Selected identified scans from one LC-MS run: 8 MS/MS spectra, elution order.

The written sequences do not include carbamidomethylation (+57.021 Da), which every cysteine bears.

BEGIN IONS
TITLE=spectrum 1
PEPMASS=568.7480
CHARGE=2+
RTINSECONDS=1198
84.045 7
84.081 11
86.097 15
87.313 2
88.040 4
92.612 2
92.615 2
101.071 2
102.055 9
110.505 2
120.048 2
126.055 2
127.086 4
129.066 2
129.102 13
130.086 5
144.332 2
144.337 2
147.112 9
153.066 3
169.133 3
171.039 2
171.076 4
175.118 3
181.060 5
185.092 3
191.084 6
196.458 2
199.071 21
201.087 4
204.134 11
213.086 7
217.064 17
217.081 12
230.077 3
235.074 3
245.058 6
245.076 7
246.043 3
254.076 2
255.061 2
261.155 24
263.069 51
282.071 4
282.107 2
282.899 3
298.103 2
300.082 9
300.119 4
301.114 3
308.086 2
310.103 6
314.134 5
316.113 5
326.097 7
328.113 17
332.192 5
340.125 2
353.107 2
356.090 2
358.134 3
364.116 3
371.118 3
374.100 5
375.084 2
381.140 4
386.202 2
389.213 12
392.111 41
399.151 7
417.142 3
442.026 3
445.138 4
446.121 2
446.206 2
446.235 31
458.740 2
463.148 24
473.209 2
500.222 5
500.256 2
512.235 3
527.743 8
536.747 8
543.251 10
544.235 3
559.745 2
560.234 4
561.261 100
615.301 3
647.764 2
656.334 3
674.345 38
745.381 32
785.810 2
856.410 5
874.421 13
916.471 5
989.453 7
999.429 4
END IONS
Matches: {"M[+15.9949]SPVESGGDGGK": "90%"}
Mass error: -0.1 ppm; Residues whose order the peaks leave open: P3-E5, S6-D9
Peak annotations:
imm(E-H2O): 84.045
imm(K-NH3): 84.081
imm(D): 88.040
imm(E): 102.055
a1: 120.048
y1-H2O: 129.102
y1-NH3: 130.086
y1: 147.112
b2-CH4SO: 171.076
y2: 204.134
b2-H2O: 217.064
b2: 235.074
y3: 261.155
prec-CH4SO 2+: 536.747
prec-H2O 2+: 559.745
b5: 560.234
y11: 989.453

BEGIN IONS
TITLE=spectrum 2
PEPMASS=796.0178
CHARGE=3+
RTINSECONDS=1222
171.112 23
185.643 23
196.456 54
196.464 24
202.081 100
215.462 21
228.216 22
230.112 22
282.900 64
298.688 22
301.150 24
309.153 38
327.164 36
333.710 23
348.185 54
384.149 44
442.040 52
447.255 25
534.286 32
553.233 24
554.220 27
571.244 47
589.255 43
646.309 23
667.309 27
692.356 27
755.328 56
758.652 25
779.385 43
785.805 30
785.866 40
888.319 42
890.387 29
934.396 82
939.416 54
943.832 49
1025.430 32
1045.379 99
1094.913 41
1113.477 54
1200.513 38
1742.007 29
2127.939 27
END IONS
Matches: {"QTNGSTPSPTQSSSSCSSASVSNK": "90%"}
Mass error: -1.4 ppm; Residues whose order the peaks leave open: Q1-T2, N3-T6, P7-S12, S18-A19, S22-K24
Peak annotations:
b2: 230.112
internal VSN: 301.150
internal PTQ-H2O: 309.153
internal PTQ: 327.164
y3: 348.185
b4-NH3: 384.149
y4: 447.255
y5: 534.286
b6-H2O: 571.244
b6: 589.255
y7: 692.356
b8-H2O: 755.328
y8: 779.385
y18-H2O 2+: 890.387
y9: 939.416
y11: 1113.477
y12: 1200.513

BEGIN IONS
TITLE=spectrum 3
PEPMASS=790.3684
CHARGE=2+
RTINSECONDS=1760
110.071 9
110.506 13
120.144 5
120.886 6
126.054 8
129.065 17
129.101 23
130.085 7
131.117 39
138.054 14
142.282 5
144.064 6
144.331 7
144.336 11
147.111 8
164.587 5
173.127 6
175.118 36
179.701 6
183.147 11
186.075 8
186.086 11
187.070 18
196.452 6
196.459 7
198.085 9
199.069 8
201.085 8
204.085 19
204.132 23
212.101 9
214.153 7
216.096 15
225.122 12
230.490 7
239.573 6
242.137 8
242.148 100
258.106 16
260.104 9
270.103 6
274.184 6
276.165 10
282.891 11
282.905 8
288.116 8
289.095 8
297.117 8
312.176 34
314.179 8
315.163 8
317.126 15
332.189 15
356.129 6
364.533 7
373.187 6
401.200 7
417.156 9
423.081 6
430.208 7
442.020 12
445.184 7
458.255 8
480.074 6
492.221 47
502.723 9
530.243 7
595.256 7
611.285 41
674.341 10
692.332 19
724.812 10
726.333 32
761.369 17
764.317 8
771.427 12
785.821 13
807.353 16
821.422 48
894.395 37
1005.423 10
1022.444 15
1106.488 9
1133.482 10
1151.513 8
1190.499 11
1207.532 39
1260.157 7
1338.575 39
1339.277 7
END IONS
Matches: {"IQMGQQSDTVCQGK": "90%"}
Mass error: +5.8 ppm; Residues whose order the peaks leave open: I1-Q2, T9-V10
Peak annotations:
y1-H2O: 129.101
y1-NH3: 130.085
y1: 147.111
y2: 204.132
a2: 214.153
b2-NH3: 225.122
b2: 242.148
y3-H2O: 314.179
y3-NH3: 315.163
internal QMG: 317.126
y3: 332.189
b3: 373.187
b4: 430.208
internal QMGQ: 445.184
y4: 492.221
y9-H2O 2+: 502.723
y11-H2O 2+: 595.256
y6: 692.332
y13-H2O 2+: 724.812
y7: 807.353
y8: 894.395
y9-NH3: 1005.423
y9: 1022.444
y10-NH3: 1133.482
y11-NH3: 1190.499
y11: 1207.532
y12: 1338.575

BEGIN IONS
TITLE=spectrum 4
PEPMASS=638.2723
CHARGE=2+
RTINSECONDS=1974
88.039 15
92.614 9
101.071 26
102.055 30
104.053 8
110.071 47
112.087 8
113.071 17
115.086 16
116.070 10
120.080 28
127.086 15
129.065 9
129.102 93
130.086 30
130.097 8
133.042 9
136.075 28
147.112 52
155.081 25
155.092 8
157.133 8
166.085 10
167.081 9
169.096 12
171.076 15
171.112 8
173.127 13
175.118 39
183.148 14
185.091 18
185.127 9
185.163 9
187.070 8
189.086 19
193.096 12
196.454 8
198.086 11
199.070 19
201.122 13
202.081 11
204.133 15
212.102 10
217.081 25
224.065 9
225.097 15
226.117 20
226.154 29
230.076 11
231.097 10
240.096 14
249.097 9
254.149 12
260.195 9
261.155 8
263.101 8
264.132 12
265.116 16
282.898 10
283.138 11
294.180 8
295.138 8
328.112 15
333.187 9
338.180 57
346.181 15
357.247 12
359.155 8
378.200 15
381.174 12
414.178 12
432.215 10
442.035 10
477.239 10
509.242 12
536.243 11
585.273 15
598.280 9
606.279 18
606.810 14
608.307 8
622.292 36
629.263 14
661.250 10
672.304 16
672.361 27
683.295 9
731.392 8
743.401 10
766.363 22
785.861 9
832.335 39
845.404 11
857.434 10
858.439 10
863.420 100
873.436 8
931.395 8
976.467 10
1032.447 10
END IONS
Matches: {"QDTVCYYGNR": "90%"}
Mass error: -3.9 ppm; Residues whose order the peaks leave open: Q1-D2, G8-N9
Peak annotations:
imm(D): 88.039
a1: 101.071
imm(R-NH3): 112.087
imm(C(cam)): 133.042
imm(Y): 136.075
y1: 175.118
b3-NH3: 328.112
y3: 346.181
y4: 509.242
prec-H2O 2+: 629.263
y5: 672.304
y6: 832.335
y7: 931.395
y8: 1032.447

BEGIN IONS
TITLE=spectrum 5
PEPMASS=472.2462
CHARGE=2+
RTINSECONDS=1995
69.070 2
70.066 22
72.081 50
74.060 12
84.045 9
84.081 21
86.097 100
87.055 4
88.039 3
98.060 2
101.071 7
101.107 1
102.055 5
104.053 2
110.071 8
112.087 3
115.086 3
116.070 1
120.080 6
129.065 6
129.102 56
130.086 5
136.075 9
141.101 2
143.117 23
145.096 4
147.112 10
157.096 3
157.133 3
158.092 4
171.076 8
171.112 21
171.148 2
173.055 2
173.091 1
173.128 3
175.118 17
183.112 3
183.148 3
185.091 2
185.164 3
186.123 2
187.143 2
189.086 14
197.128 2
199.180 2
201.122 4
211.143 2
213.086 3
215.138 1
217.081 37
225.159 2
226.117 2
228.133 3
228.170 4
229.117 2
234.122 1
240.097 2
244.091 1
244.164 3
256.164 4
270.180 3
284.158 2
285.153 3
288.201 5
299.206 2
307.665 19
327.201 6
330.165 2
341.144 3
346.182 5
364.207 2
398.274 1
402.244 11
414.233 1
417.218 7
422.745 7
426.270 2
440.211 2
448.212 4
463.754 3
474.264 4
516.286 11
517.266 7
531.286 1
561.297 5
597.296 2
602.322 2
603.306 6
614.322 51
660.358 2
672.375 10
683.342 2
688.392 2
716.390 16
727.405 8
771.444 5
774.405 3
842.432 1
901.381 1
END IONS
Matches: {"TDLPDQVR": "99%"}
Mass error: +0.8 ppm; Residues whose order the peaks leave open: Q6-V7
Peak annotations:
imm(P): 70.066
imm(V): 72.081
a1: 74.060
imm(Q-NH3): 84.045
imm(L/I): 86.097
imm(D): 88.039
imm(Q): 101.071
imm(R-NH3): 112.087
y1-NH3: 158.092
y1: 175.118
internal LP-CO: 183.148
internal PD-CO: 185.091
a2: 189.086
internal DL-CO: 201.122
internal LP: 211.143
internal PD: 213.086
b2: 217.081
internal QV: 228.133
internal DL: 229.117
internal DQ: 244.091
y5 2+: 307.665
b3: 330.165
internal PDQ: 341.144
y6 2+: 364.207
y3: 402.244
internal PDQV: 440.211
y4: 517.266
y5-NH3: 597.296
y5: 614.322
y6: 727.405
y7: 842.432

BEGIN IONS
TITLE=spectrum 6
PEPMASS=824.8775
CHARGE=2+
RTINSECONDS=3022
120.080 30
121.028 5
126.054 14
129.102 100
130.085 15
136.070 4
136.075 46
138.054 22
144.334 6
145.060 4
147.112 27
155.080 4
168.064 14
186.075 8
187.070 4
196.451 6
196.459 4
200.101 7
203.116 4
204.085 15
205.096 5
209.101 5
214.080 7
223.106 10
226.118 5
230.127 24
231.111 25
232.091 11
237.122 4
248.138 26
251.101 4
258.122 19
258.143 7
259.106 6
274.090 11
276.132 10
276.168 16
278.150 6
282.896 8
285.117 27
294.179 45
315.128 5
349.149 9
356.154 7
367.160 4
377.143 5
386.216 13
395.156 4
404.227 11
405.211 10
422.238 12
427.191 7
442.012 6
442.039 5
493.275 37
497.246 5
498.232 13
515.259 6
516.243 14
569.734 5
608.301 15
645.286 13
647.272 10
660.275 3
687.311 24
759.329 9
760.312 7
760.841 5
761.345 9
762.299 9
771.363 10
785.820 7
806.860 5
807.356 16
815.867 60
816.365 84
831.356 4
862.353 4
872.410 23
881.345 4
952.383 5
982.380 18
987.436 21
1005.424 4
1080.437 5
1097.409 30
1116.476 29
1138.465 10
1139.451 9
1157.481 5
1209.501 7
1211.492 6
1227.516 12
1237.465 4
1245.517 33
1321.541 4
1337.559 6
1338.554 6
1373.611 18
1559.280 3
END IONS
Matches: {"QFKEEDTYDAQFK": "99%"}
Mass error: -0.7 ppm; Residues whose order the peaks leave open: none
Peak annotations:
imm(F): 120.080
y1-H2O: 129.102
y1-NH3: 130.085
imm(Y): 136.075
y1: 147.112
internal DA: 187.070
internal AQ: 200.101
a2: 248.138
b2-H2O: 258.122
internal KE: 258.143
b2-NH3: 259.106
b2: 276.132
y2-H2O: 276.168
y2: 294.179
internal DAQ: 315.128
b3-H2O: 386.216
b3: 404.227
y3-NH3: 405.211
y3: 422.238
y4: 493.275
b4-H2O: 515.259
b4-NH3: 516.243
b9-H2O 2+: 569.734
y5: 608.301
b5-NH3: 645.286
y11 2+: 687.311
b6-H2O: 759.329
b6-NH3: 760.312
y12 2+: 760.841
y12 2+ 13C: 761.345
y6: 771.363
prec-H2O 2+: 815.867
prec-NH3 2+: 816.365
y7: 872.410
y8: 987.436
y9: 1116.476
b9-H2O: 1138.465
b9-NH3: 1139.451
b10-H2O: 1209.501
b10: 1227.516
y10: 1245.517
b11-H2O: 1337.559
b11-H2O 13C: 1338.554
y11: 1373.611

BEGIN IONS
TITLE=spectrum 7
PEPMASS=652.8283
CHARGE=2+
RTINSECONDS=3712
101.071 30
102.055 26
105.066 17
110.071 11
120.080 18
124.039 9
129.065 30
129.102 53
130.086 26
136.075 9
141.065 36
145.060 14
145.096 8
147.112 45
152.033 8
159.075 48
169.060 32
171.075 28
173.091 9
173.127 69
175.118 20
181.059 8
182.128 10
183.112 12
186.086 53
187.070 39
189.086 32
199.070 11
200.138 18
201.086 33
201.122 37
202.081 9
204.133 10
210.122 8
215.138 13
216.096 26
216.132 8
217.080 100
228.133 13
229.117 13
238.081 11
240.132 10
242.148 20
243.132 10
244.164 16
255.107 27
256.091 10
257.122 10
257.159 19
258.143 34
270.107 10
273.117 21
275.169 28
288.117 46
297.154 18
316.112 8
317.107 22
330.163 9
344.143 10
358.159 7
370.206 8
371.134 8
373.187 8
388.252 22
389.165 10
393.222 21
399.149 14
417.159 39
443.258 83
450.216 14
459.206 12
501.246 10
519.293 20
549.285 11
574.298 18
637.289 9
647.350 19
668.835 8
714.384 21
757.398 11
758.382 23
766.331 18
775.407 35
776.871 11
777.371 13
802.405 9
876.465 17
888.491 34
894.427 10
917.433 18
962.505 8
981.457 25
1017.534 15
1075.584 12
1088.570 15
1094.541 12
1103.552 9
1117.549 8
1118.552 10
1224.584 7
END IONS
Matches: {"TDAEIQQMIQK": "99%"}
Mass error: -1.7 ppm; Residues whose order the peaks leave open: T1-D2
Peak annotations:
imm(Q): 101.071
imm(E): 102.055
y1-H2O: 129.102
y1-NH3: 130.086
y1: 147.112
a2: 189.086
b2-H2O: 199.070
b2: 217.080
y2-H2O: 257.159
y2-NH3: 258.143
b3-H2O: 270.107
y2: 275.169
b3: 288.117
internal DAE: 316.112
internal IQQ: 370.206
internal QMI: 373.187
y3: 388.252
a4: 389.165
b4-H2O: 399.149
b4: 417.159
internal IQQM: 501.246
y4: 519.293
y5: 647.350
y6-NH3: 758.382
y6: 775.407
y7: 888.491
y8: 1017.534
y9: 1088.570

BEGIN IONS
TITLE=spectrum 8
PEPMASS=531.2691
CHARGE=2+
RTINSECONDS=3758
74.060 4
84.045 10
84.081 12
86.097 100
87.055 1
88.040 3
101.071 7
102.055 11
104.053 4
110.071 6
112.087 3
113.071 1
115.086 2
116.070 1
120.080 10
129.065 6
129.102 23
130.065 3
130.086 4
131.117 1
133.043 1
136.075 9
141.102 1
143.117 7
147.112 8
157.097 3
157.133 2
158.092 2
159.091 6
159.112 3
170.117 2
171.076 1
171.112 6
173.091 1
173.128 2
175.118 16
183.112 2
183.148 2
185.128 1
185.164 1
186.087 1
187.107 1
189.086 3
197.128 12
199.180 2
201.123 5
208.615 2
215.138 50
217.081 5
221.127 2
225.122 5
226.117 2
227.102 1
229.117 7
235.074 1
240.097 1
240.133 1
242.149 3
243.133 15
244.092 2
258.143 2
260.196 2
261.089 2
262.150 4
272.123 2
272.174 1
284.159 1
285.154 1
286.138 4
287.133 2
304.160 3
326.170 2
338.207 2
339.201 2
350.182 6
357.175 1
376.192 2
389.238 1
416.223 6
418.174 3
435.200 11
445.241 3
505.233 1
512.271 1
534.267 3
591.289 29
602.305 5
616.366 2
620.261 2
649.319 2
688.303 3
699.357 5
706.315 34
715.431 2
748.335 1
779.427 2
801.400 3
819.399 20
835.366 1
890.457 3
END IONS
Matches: {"EIIDGVMER": "99%"}
Mass error: +1.3 ppm; Residues whose order the peaks leave open: E1-I2
Peak annotations:
imm(E-H2O): 84.045
imm(L/I): 86.097
imm(D): 88.040
a1: 102.055
imm(M): 104.053
imm(R-NH3): 112.087
internal GV-CO: 129.102
internal GV: 157.097
y1-NH3: 158.092
y1: 175.118
internal ID-CO: 201.123
a2: 215.138
b2-H2O: 225.122
internal ID: 229.117
b2: 243.133
internal ME: 261.089
internal DGV: 272.123
internal IDG: 286.138
y2-NH3: 287.133
y2: 304.160
b3-H2O: 338.207
y3-NH3: 418.174
y3: 435.200
y4: 534.267
y5: 591.289
y6-H2O: 688.303
y6: 706.315
y7: 819.399

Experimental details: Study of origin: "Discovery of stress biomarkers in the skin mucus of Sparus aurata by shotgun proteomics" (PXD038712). The sample derives from Sparus aurata. Recorded for this sample: material: skin mucus; treatment: hypoxia. For digestion, trypsin was used. The peptides were measured on Q Exactive.